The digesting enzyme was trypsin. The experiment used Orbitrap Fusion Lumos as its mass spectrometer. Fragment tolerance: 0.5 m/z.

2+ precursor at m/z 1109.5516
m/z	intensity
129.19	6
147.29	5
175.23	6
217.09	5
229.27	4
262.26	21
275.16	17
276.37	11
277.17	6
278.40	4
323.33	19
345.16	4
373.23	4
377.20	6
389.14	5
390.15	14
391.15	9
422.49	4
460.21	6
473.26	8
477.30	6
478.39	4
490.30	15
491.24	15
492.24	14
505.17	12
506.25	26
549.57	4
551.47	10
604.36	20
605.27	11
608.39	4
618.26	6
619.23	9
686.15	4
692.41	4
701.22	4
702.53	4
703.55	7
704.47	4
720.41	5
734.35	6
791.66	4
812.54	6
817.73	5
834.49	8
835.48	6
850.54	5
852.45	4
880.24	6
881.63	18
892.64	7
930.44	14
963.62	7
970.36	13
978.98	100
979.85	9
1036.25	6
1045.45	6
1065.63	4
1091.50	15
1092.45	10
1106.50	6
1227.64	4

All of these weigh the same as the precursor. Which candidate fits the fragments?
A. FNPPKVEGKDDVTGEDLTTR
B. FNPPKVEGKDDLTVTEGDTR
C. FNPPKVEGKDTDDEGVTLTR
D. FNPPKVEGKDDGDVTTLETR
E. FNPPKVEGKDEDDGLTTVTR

Answer: A
Ion matches (b and y): 18 for A, 13 for B, 13 for C, 15 for D and 11 for E.

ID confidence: 99%
Interpreted peaks:
y_18++	978.98
b_2	262.26
y_4	490.30
y_17++	930.44
y_4-NH3	473.26
y_8	892.64
y_3	377.20
b_7	812.54
y_6	734.35
y_19++	1036.25
y_10	1106.50
y_1	175.23
b_11	1227.64
b_8-NH3	852.45